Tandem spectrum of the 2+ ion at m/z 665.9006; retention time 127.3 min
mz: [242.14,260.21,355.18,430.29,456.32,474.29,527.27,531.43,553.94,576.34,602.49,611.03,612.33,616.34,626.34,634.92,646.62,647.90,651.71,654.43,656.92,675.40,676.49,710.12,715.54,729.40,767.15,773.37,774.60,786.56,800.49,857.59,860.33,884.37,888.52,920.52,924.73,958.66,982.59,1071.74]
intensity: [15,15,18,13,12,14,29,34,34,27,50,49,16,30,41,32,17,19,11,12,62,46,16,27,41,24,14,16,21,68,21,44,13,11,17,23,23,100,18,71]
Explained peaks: 430.29 [y4], 531.43 [y5], 602.49 [y6], 715.54 [y7], 786.56 [y8], 857.59 [y9], 958.66 [y10], 1071.74 [y11], 260.21 [b2], 474.29 [b4], 616.34 [b6], 729.40 [b7], 800.49 [b8], 242.14 [b2-H2O], 355.18 [b3-H2O], 456.32 [b4-H2O], 527.27 [b5-H2O], 982.59 [b10-H2O], 656.92 [parent-H2O++]
Peptide call: [Carbamidomethyl]-TTLTAAIATVLAK, 40%

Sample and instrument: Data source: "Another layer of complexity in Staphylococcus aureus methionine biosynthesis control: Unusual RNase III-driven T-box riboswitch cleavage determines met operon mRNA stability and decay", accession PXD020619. Sample species: Staphylococcus aureus subsp. aureus str. Newman. Recorded for this sample: strain: Newman; material: cells; medium: chemically defined medium without methionine; treatment: methionine addition after methionine deprivation; dose: 10 mM methionine; time: 240 min after methionine addition; method: Orbitrap Elite, label-free. Enzyme used for proteolysis: trypsin. MS2 fragmentation method: CID. Fragment tolerance: 0.5 m/z.